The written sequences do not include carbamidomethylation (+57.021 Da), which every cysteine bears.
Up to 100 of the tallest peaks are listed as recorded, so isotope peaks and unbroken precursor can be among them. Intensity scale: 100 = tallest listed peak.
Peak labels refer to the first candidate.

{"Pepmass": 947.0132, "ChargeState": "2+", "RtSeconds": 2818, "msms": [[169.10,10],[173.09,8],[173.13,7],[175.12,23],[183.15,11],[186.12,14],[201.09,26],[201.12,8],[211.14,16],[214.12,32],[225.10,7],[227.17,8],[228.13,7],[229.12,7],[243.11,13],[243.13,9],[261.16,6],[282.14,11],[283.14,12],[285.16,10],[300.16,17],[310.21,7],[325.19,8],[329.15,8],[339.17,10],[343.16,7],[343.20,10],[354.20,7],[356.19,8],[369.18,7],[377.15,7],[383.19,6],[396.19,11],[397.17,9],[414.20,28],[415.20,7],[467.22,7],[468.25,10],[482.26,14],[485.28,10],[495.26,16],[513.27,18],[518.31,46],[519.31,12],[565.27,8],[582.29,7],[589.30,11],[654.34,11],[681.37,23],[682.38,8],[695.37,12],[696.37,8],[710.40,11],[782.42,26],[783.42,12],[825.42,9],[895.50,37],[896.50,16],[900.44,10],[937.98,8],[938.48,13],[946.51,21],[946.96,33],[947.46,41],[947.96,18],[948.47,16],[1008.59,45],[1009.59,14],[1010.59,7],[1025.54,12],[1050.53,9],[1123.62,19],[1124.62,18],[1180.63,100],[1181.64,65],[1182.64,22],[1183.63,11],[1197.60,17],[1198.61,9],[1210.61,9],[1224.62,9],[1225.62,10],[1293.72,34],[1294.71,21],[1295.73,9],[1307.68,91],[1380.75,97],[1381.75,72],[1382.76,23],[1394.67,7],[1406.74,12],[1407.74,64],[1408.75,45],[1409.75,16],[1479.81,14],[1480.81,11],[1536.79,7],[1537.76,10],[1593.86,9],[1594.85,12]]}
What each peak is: 175.12 y1, 518.31 y4, 681.37 y5, 782.42 y6, 895.50 y7, 1008.59 y8, 1123.62 y9, 1180.63 y10, 1293.72 y11, 1380.75 y12, 1479.81 y13, 1593.86 y14, 201.09 b2, 300.16 b3, 414.20 b4, 513.27 b5, 282.14 b3-H2O, 396.19 b4-H2O, 397.17 b4-NH3, 495.26 b5-H2O, 582.29 b6-H2O, 695.37 b7-H2O, 173.09 a2, 938.48 precursor-NH3 2+, 173.13 int. SL-CO, 186.12 int. VN-CO, 201.12 int. SL, 214.12 int. VN, 227.17 int. LL, 229.12 int. N(deam)L, 285.16 int. AVN, 415.20 b4 13C, 519.31 y4 13C, 682.38 y5 13C, 783.42 y6 13C, 896.50 y7 13C, 1009.59 y8 13C, 1124.62 y9 13C, 1181.64 y10 13C, 1182.64 y10 13C2, 1294.71 y11 13C, 1381.75 y12 13C, 1382.76 y12 13C2, 1480.81 y13 13C, 1594.85 y14 13C
Proposed sequence: EAVNVSLGN(deam)LLTYPFVR
Probability correct: 0.99
Alternatives: -
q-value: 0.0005 | Measured neutral mass: 1892.012 Da

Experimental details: The sample originates from Nicotiana benthamiana. Conditions of this sample: material: leaf; treatment: biotin labelling; time: 2 h; extract: streptavidin enrichment of biotinylated proteins. The peptides result from digestion with trypsin. Instrument: Q Exactive, HCD.